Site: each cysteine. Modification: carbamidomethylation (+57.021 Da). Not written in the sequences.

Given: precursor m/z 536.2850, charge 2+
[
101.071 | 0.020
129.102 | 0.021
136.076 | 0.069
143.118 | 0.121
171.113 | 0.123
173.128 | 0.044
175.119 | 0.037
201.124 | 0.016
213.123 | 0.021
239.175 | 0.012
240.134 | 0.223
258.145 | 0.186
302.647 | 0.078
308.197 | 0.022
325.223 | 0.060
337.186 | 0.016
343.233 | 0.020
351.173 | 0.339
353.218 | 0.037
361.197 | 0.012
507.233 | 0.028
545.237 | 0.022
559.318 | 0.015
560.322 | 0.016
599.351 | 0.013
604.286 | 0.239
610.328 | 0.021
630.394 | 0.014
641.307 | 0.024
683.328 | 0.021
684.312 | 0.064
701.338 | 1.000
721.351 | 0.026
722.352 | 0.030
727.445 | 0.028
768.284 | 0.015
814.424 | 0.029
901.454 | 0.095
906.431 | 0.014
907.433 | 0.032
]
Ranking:
  GLSLPPACTR	99%
Modifications: only the fixed ones | Formula: C45H78N14O14S | Precursor mass error: +1.1 ppm | Share of listed intensity explained: 84% | Bond coverage: 6 of 9 | Precursor neutral mass: 1070.555 Da | Order not shown by the fragments: G1-L2, A7-T9
Identified fragments: 143.118 a_2, 171.113 b_2, 173.128 int. LS-28, 175.119 y_1, 201.124 int. LS, 240.134 b_3-18, 258.145 b_3, 302.647 y_5^2+, 308.197 int. LPP, 351.173 y_6^2+, 353.218 b_4-18, 507.233 y_4, 604.286 y_5, 683.328 y_6-18, 684.312 y_6-17, 701.338 y_6, 814.424 y_7, 901.454 y_8

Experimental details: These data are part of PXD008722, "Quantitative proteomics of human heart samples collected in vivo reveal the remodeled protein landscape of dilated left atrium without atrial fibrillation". The sample originates from Homo sapiens. Experimental condition: material: right atrium biopsy; clinical group: mitral valve regurgitation; fraction: 8. Enzymatic digestion was performed using trypsin. These are HCD spectra acquired on Q Exactive.